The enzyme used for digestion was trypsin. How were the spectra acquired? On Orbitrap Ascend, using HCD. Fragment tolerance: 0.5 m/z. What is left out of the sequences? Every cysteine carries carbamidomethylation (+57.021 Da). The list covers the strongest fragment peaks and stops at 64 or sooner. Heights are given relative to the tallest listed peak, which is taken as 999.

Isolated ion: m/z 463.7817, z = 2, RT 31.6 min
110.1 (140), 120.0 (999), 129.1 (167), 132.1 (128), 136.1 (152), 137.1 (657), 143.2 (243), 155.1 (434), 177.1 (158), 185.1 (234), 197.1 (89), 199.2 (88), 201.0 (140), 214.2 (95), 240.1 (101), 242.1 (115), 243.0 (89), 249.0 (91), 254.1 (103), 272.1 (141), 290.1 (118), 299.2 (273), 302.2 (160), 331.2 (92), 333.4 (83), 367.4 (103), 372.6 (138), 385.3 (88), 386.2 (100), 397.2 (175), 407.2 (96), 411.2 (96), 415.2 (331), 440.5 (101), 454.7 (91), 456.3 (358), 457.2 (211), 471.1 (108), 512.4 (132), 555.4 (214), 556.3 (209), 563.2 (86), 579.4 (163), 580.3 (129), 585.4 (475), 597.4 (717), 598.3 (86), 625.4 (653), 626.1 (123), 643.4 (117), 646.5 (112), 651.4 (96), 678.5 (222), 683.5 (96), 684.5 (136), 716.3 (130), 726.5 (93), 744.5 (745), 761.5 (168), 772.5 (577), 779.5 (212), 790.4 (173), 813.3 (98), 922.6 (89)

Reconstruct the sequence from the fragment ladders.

Precursor at m/z 463.7817 and 2+, hence neutral mass 925.549 Da.

For the y series, read from the C-terminus and start from water plus a proton (19.018):
y? 155.1: +136.1 = an unread stretch
y? 302.2: +147.1 = F
y? 512.4: +210.2 = tentatively L/I + P, order unknown
y? 678.5: +166.1 = an unread stretch
y? 779.5: +101.0 = T
Remaining mass between the last y ion and MH+: 147.1 = F

b ladder (N-terminus first), start = proton (1.007):
b2 249.0: +248.0 = tentatively F + T, or M(+15.99) + T, order unknown
b? 625.4: +376.4 = an unread stretch
b? 772.5: +147.1 = F
Between the last b ion and the whole peptide (MH+ - H2O): 136.0 = an unread stretch

Combined: FT<166.1><210.2>F<136.1>. These steps give only the mass of each gap.

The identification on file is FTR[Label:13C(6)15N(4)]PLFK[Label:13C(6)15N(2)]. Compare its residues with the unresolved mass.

166.1: R[Label:13C(6)15N(4)], 166.109 by calculation
210.2: PL, 210.137 by calculation
136.1: K[Label:13C(6)15N(2)], 136.109 by calculation
Its calculated mass is 925.550 Da, and the precursor gives 925.549.

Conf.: 99%
Explained peaks:
ion	m/z
y1-H2O	137.1
b5	625.4
b6	772.5
y1	155.1
b3 or y3	415.2
y5	678.5
y6	779.5
b3-H2O	397.2
y6-H2O	761.5
y2	302.2
y4	512.4
b2	249.0
precursor-H2O^2	454.7